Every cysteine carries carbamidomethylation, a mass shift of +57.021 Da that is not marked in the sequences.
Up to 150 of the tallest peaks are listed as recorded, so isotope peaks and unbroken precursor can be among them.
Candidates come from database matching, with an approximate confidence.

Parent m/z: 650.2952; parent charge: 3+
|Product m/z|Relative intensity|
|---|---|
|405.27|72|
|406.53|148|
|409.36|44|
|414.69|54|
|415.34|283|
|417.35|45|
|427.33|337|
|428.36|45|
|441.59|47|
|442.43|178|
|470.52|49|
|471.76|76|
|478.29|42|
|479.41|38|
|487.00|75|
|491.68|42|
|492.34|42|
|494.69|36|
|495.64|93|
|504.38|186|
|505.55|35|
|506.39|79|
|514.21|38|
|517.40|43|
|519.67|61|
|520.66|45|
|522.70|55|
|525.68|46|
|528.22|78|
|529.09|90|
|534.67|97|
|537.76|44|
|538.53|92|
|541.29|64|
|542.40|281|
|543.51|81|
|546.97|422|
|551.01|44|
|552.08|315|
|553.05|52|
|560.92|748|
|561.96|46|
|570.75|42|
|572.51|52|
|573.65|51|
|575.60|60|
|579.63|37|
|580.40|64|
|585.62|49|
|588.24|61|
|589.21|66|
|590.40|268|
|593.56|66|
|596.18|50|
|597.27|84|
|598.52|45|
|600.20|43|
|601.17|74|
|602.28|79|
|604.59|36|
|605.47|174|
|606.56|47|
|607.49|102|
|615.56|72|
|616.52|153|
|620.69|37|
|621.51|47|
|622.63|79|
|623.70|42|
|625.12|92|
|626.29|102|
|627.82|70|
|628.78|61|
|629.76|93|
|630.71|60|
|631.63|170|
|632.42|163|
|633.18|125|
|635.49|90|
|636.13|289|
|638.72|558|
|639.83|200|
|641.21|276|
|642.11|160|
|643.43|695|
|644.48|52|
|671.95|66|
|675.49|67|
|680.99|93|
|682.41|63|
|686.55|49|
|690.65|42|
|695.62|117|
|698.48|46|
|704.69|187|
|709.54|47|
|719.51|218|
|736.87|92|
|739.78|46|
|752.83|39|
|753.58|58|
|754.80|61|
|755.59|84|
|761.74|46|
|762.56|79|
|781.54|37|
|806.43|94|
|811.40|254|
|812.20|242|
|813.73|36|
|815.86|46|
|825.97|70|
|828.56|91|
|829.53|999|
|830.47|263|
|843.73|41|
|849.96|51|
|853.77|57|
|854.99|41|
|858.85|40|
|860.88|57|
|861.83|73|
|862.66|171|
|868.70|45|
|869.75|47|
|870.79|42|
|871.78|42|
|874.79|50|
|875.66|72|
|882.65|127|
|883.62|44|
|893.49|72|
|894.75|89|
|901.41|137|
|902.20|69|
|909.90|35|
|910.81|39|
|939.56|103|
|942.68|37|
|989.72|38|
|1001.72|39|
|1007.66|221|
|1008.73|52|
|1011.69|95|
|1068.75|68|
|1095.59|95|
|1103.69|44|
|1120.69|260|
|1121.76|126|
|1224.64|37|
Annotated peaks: [(427.33, "y3 +QNR(+10)"), (542.40, "y4 +D"), (643.43, "y5 +T"), (829.53, "y6 +W"), (415.34, "y6++"), (942.68, "y7 +I"), (529.09, "y8++ +N"), (417.35, "b3 +YSR(+10)"), (675.49, "b5 +EE"), (806.43, "b6 +M"), (1007.66, "b8 +SN"), (504.38, "b8++"), (1120.69, "b9 +I"), (560.92, "b9++"), (704.69, "b11++ +WT"), (552.08, "b9-H2O++"), (695.62, "b11-H2O++"), (428.36, "y3 isotope"), (543.51, "y4 isotope"), (644.48, "y5 isotope"), (830.47, "y6 isotope"), (1008.73, "b8 isotope"), (1121.76, "b9 isotope")]
Best candidate: YSR(+10)EEMSNIWTDQNR(+10), probability 99%
Share of listed intensity explained: 34% | Cleavages seen: 9 of 14 | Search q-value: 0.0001 | From protein: Adenylosuccinate lyase (purB, Q99SX9) | Species: Staphylococcus aureus | Order not fixed by the main ion series: Y1-R3, Q13-R15

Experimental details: This one is from Staphylococcus aureus subsp. aureus str. Newman. Digestion of the proteins employed trypsin. Precursors were fragmented using CID. Fragment m/z values are accurate only to about 0.5.